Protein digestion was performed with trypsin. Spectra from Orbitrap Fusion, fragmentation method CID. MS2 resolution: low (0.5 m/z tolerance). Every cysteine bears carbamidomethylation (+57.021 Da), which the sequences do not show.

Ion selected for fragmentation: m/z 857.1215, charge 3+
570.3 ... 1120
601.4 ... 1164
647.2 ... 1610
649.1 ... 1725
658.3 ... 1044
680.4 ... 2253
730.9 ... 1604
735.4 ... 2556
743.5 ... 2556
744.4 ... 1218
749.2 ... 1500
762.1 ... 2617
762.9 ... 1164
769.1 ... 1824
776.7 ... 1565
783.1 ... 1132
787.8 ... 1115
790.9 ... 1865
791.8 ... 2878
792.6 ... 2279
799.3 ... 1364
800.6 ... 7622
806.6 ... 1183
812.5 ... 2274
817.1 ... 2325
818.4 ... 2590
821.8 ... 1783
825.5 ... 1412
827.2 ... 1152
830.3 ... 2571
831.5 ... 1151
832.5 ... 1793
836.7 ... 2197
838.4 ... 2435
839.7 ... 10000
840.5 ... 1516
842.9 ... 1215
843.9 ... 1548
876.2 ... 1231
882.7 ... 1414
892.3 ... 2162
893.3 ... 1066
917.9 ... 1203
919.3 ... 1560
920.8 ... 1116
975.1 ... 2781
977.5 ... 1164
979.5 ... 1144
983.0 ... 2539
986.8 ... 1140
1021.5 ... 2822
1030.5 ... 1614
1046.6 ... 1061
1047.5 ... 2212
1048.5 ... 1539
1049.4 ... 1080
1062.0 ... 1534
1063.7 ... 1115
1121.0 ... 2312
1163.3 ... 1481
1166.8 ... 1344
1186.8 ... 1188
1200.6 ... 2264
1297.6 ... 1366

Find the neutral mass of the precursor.
Take the m/z, subtract 1.00728, multiply what remains by 3, and you get 2568.343 Da.

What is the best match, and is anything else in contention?
AVCFKEALQPEFKEYQQQVVK
Conf.: secure
Close rivals: none

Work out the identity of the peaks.
601.4 = y5; 649.1 = y10(2+); 735.4 = b6; 762.1 = y12(2+); 800.6 = y19(3+); 839.7 = b14(2+); 882.7 = y14(2+); 892.3 = y7; 893.3 = y7 M+1; 917.9 = y15(2+); 919.3 = b8; 1021.5 = y8; 1030.5 = b9-NH3; 1046.6 = y17(2+); 1047.5 = b9; 1048.5 = b9 M+1

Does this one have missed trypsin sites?
Yes: after K5 and K13 (2 in all).

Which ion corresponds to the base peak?
The peak at m/z 839.7 is the ion b14(2+), which here means the first 14 residues (AVCFKEALQPEFKE), charge 2+.

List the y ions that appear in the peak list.
y5, y7, y8, y10, y12, y14, y15, y17 and y19.

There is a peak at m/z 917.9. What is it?
The ion observed at m/z 917.9 is y15(2+). It represents the last 15 residues (ALQPEFKEYQQQVVK), charge 2+.